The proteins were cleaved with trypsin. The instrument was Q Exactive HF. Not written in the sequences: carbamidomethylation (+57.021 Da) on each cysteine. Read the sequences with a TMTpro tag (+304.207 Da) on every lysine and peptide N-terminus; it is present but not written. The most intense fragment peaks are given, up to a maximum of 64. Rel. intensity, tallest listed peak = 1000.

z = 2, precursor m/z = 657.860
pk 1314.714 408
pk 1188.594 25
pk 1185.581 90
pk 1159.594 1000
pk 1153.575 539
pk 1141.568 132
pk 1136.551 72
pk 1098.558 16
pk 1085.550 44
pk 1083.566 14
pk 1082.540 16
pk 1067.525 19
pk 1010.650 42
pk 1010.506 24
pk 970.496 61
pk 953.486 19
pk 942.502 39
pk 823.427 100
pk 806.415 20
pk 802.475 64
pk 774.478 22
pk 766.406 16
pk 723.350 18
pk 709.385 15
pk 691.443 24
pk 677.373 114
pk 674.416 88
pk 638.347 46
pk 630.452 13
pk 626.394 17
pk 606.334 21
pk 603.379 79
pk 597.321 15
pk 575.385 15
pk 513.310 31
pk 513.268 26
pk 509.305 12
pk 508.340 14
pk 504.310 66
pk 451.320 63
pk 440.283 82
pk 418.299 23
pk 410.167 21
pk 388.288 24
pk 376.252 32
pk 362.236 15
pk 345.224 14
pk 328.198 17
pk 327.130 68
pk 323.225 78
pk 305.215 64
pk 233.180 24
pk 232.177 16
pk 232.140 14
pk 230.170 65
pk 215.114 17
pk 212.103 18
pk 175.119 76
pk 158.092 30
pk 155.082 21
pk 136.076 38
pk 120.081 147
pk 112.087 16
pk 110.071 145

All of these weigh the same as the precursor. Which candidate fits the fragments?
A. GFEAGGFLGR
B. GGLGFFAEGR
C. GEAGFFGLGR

Candidate A: GFEAGGFLGR.

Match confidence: almost certain, 99%
Matched peaks:
ion	m/z
R-17 immonium	112.087
F immonium	120.081
y1-17	158.092
y1	175.119
y2-17	215.114
y2	232.140
whole tag	305.215
y3-17	328.198
y3	345.224
b1	362.236
b2	509.305
y6	606.334
b3	638.347
y7	677.373
b4	709.385
b5	766.406
y8	806.415
b6	823.427
a7	942.502
y9	953.486
b7	970.496
precursor	1314.714